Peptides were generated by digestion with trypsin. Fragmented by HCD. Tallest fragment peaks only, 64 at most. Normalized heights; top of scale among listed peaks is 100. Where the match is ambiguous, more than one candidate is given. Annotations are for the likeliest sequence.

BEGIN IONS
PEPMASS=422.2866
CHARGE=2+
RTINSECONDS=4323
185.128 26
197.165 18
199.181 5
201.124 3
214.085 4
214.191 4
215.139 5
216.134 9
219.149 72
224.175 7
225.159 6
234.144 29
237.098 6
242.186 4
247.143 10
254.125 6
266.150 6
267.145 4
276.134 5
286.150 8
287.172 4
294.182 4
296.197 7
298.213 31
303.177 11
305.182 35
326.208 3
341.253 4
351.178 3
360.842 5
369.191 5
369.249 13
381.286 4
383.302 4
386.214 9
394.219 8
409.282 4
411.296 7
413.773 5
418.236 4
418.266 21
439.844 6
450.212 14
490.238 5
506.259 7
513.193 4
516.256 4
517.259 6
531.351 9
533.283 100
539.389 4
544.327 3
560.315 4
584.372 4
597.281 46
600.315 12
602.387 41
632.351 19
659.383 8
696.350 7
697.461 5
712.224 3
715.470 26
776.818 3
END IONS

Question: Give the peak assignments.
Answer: 234.144 = y2 +SK; 305.182 = y3 +A; 418.266 = y4 +I; 531.351 = y5 +I; 602.387 = y6 +A; 715.470 = y7 +L; 242.186 = b2 +KL; 539.389 = b5 +AII; 697.461 = b7 +AS; 216.134 = y2-H2O; 287.172 = y3-H2O; 201.124 = y4-NH3^2; 584.372 = y6-H2O; 224.175 = b2-H2O; 225.159 = b2-NH3; 296.197 = b3-NH3; 409.282 = b4-NH3; 214.191 = a2; 413.773 = precursor-NH3^2; 298.213 = internal LAI; 369.249 = internal AIIA; 411.296 = internal LAII

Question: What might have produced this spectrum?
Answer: KLAIIASK
How sure: confident

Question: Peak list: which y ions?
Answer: y2, y3, y4, y5, y6 and y7.

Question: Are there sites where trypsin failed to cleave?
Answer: Uncut after K1; total 1.

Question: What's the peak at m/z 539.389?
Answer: The peak at m/z 539.389 is the ion b5, which here means the first 5 residues (KLAII), charge 1+.

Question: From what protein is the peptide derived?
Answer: Peroxiredoxin family protein (CT0861, Q8KE31), residues 6 to 13.